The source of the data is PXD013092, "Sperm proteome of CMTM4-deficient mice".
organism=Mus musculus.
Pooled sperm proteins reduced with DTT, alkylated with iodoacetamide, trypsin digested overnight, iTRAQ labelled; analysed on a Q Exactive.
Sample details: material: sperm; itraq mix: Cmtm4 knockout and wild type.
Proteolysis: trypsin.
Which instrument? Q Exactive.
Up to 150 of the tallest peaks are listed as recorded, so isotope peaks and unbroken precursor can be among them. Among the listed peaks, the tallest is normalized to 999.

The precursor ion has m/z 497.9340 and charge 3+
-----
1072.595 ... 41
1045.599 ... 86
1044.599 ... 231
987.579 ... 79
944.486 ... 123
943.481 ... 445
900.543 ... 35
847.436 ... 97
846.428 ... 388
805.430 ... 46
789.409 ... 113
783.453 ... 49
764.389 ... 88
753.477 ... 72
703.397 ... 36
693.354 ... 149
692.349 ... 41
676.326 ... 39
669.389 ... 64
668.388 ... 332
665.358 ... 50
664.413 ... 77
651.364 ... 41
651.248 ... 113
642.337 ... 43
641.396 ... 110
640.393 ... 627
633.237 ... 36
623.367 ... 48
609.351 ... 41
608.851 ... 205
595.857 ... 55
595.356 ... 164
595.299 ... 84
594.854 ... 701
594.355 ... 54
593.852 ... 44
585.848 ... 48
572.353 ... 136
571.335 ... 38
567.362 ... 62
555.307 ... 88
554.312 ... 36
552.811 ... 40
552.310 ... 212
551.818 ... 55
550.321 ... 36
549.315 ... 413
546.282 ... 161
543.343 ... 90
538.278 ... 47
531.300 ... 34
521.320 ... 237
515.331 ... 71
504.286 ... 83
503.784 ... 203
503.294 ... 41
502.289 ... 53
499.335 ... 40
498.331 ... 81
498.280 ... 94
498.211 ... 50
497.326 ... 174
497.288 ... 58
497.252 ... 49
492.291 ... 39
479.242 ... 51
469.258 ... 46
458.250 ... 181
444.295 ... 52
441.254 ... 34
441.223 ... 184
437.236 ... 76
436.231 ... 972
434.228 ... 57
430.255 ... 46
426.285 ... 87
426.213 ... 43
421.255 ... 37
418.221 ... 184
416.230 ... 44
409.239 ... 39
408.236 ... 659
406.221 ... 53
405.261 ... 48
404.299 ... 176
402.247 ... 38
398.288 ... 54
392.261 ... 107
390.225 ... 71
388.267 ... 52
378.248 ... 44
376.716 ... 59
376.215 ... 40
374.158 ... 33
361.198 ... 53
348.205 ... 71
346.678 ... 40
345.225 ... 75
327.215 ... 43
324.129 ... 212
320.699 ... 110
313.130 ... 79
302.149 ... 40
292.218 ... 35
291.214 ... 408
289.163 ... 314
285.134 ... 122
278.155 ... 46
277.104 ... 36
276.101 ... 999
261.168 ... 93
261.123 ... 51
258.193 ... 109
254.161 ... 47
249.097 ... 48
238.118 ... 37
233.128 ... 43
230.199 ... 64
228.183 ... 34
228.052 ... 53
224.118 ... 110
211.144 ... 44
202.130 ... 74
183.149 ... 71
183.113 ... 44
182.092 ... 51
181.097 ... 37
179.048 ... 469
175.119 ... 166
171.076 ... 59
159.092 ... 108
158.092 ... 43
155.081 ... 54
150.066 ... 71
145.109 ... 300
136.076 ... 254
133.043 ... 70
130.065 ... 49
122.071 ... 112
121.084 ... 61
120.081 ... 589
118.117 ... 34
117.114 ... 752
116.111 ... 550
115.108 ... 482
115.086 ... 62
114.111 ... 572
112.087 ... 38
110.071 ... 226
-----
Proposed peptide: [+144.1021]-GSFLPGFRPLPC[+57.0215]
Posterior probability: 99%
PTMs: an iTRAQ 4-plex tag on the N-terminus and carbamidomethylation on C12
Theoretical neutral mass: 1490.7826 Da
Matched intensity: 55%
Bonds covered: 11 of 11
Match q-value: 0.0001
Protein's organism: Mus musculus
Measured neutral mass: 1490.780 Da
Cleavage: one end was not made by the enzyme
Order not shown by the fragments: none
Peak assignments: y1 at 179.048; y2 at 276.101; y5 at 642.337; y6 at 789.409; y7 at 846.428; y8 at 943.481; b1 at 202.130; b2 at 289.163; b3 at 436.231; b4 at 549.315; b8^2+ at 503.784; b9^2+ at 552.310; b10^2+ at 608.851; b3-18 at 418.221; b4-18 at 531.300; a2 at 261.168; a3 at 408.236; a4 at 521.320; PG internal at 155.081; LP-28 internal at 183.149; LP internal at 211.144; RP internal at 254.161; PGF internal at 302.149; GFR internal at 361.198; PGFR internal at 458.250; PGFRP internal at 555.307; PGFRPL internal at 668.388; immonium R-17 at 112.087; immonium F at 120.081; immonium C(cam) at 133.043; tag ion at 145.109; tag reporter at 114.111; tag reporter at 115.108; tag reporter at 116.111; tag reporter at 117.114; tag reporter 13C at 118.117; immonium F 13C at 121.084; y2 13C at 277.104; a3 13C at 409.239; b3 13C at 437.236; b8^2+ 13C at 504.286; b4 13C at 550.321; b9^2+ 13C at 552.811; b10^2+ 13C at 609.351; PGFRPL internal 13C at 669.389; y7 13C at 847.436; y8 13C at 944.486